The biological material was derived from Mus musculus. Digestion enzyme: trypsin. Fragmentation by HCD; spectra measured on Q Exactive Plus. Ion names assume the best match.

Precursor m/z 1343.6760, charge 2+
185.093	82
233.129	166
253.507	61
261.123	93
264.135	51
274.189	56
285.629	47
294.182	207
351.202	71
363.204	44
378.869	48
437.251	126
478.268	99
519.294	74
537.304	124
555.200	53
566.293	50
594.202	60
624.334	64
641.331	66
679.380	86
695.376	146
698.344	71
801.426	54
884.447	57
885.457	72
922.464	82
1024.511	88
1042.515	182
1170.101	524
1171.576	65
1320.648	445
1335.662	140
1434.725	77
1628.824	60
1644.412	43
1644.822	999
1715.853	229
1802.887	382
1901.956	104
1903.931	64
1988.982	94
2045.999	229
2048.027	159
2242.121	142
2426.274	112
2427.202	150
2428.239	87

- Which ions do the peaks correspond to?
  - 274.19: y2 +VR
- 437.25: y3 +Y
- 566.29: y4 +E
- 679.38: y5 +L
- 922.46: y7 +EN
- 1320.65: y11
- 1644.82: y14 +PNL
- 1715.85: y15 +A
- 1802.89: y16 +S
- 1901.96: y17 +V
- 1988.98: y18 +S
- 2046.00: y19 +G
- 2242.12: y21 +PV
- 1170.10: y22^2 +P
- 261.12: b2 +YP
- 641.33: b6
- 698.34: b7 +G
- 884.45: b9 +SV
- 1042.52: b11 +SA
- 1024.51: b11-H2O
- 233.13: a2
- 185.09: internal-PS
- 294.18: internal-PPV
- 351.20: internal-PPVG
- 478.27: internal-PSPPV
- 537.30: internal-PPVGSV

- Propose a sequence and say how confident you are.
  YPSPPVGSVSAPNLPTAEENLEYVR
Estimated confidence: confident, 99%
Close rivals: n/a

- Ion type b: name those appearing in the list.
  b2, b6, b7, b9 and b11.

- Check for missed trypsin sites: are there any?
  Missed cleavages: none.